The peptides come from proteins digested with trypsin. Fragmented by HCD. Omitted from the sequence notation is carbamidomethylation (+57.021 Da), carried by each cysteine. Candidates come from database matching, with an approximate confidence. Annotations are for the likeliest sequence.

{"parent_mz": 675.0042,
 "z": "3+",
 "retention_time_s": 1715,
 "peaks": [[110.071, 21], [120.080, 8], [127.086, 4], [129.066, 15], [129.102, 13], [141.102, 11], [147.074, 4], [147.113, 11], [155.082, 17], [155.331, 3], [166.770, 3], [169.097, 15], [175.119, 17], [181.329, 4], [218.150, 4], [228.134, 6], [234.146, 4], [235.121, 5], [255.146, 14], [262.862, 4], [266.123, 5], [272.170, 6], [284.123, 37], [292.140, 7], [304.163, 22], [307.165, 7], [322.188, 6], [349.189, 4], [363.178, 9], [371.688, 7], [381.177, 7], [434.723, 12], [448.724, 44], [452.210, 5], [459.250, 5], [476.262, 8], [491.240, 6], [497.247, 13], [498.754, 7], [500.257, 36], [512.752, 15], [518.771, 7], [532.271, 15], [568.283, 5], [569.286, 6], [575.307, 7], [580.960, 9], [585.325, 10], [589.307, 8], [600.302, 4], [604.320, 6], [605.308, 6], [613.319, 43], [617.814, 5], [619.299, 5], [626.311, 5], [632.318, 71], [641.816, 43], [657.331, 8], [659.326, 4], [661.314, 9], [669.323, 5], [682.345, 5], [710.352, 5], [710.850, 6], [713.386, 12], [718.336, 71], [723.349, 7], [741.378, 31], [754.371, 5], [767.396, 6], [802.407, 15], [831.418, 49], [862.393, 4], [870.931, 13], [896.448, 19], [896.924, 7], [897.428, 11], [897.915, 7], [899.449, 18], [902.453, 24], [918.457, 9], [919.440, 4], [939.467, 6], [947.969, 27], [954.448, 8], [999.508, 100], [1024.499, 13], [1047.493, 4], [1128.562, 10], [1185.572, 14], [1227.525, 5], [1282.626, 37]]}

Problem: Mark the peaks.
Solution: immonium H = 110.071, internal PG-28 = 127.086, b(2) = 129.066, internal AP-28 = 141.102, internal PG = 155.082, internal AP = 169.097, y(1) = 175.119, internal HP = 235.121, internal GHA = 266.123, internal PGE = 284.123, internal PGH = 292.140, y(2) = 304.163, internal HAL = 322.188, internal APGH = 363.178, internal PGEP = 381.177, internal PGEPA = 452.210, internal PGHAL = 476.262, b(6) = 491.240, y(9)^2 = 500.257, b(11)^2 = 512.752, y(4) = 532.271, b(7) = 604.320, internal PGHALH = 613.319, y(18)^3 = 632.318, y(12)^2 = 641.816, y(5) = 661.314, prec-17^3 = 669.323, y(13)^2 = 710.352, y(13)^2 isotope = 710.850, a(8) = 713.386, y(6) = 718.336, b(8) = 741.378, y(15)^2 = 802.407, y(7) = 831.418, y(16)^2 = 870.931, y(17)^2 = 899.449, y(8) = 902.453, y(18)-17^2 = 939.467, y(18)^2 = 947.969, y(9) = 999.508, b(11) = 1024.499, y(10) = 1128.562, y(11) = 1185.572, y(12) = 1282.626

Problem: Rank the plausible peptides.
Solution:
  GAPGHALHPGEPALGEVEER 99%